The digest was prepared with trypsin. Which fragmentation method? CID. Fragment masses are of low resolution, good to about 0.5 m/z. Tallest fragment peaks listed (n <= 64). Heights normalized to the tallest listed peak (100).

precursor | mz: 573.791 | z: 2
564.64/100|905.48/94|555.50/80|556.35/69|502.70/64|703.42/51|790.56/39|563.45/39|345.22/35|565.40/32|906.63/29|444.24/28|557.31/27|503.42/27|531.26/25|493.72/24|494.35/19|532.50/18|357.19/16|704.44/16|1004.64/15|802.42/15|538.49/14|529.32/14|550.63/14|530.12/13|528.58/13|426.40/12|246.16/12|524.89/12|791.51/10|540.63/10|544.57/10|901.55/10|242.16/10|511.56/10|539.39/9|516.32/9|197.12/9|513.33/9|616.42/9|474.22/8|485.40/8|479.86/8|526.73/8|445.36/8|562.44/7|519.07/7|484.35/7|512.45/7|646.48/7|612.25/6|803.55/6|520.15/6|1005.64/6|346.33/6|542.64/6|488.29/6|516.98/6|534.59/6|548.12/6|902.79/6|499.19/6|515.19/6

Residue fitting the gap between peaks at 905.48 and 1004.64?
The gap amounts to 99.16; the matching residue is valine (V) at residue mass 99.07.

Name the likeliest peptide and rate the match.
{"AAVDSGDSVVAR": "near certain"}

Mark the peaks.
246.16 → y2
345.22 → y3
531.26 → y5
646.48 → y6
703.42 → y7
790.56 → y8
905.48 → y9
1004.64 → y10
502.70 → y10^2
538.49 → y11^2
242.16 → b3
357.19 → b4
616.42 → b7
802.42 → b9
901.55 → b10
513.33 → y5-H2O
444.24 → b5 or y4
564.64 → precursor-H2O^2
704.44 → y7 iso1
791.51 → y8 iso1
803.55 → b9 iso1
906.63 → y9 iso1
1005.64 → y10 iso1